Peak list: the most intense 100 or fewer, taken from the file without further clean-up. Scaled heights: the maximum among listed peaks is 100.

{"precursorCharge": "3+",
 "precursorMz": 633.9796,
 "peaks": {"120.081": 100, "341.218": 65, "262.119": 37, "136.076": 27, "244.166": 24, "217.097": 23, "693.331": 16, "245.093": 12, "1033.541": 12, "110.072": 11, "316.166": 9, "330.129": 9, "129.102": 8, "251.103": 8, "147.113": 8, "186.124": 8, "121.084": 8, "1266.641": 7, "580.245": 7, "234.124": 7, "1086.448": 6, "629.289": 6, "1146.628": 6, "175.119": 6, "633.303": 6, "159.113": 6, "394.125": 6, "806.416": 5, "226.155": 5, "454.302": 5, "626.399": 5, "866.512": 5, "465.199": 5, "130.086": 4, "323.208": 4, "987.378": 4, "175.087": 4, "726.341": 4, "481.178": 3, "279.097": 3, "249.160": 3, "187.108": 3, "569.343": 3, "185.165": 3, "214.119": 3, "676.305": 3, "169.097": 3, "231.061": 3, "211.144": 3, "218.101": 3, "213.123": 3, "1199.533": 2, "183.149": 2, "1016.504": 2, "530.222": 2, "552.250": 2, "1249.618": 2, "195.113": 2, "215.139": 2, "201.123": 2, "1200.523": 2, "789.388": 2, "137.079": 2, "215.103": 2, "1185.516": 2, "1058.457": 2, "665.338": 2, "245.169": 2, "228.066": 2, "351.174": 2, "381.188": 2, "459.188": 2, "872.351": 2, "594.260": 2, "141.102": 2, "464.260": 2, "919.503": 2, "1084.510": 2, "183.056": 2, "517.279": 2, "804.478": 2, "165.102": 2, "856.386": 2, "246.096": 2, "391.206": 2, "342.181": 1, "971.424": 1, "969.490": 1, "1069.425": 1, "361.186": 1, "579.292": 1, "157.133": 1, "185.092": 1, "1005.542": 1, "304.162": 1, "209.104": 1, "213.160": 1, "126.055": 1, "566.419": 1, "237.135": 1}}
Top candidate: FNVDDYINDNHVLPPK - high, 99%
Calculated mass: 1898.9163 Da | Mass error: +0.4 ppm | Matched intensity: 67% | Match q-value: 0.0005 | Neutral mass: 1898.917 Da
Peak annotations: 120.08 immonium F | 341.22 y3+ | 262.12 b2+ | 136.08 immonium Y | 244.17 y2+ | 245.09 b2-NH3+ | 1033.54 y9+ | 110.07 immonium H | 330.13 int(VDD) | 129.10 y1-H2O+ | 251.10 int(DY-CO) | 147.11 y1+ | 186.12 int(NV-CO) | 121.08 immonium F 13C | 234.12 a2+ | 1146.63 y10+ | 394.13 int(DDY) | 226.16 y2-H2O+ | 454.30 y4+ | 130.09 y1-NH3+ | 323.21 y3-H2O+ | 481.18 int(NDNH) | 279.10 int(DY) | 187.11 int(VD-CO) | 185.17 int(VL-CO) | 214.12 int(NV) | 231.06 int(DD) | 211.14 int(LP) | 183.15 int(LP-CO) | 195.11 int(PP) | 137.08 immonium Y 13C | 215.10 int(VD) | 245.17 y2+ 13C | 459.19 b4-NH3+ | 464.26 int(NHVL) | 919.50 y8+ | 517.28 y9++ | 804.48 y7+ | 246.10 b2-NH3+ 13C | 361.19 b3+ | 213.16 int(VL) | 237.14 int(HV)

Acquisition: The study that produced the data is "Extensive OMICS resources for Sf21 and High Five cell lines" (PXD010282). The study's record names Spodoptera frugiperda and Trichoplusia ni. Sample details: strain: Sf21; material: cells; extract: tryptic peptides, high pH reversed-phase prefractionated; method: MaxQuant Andromeda peak list, HCD FTMS. enzyme=trypsin. The peak lists were processed by MaxQuant, which moves fragments of known charge to their 1+ m/z.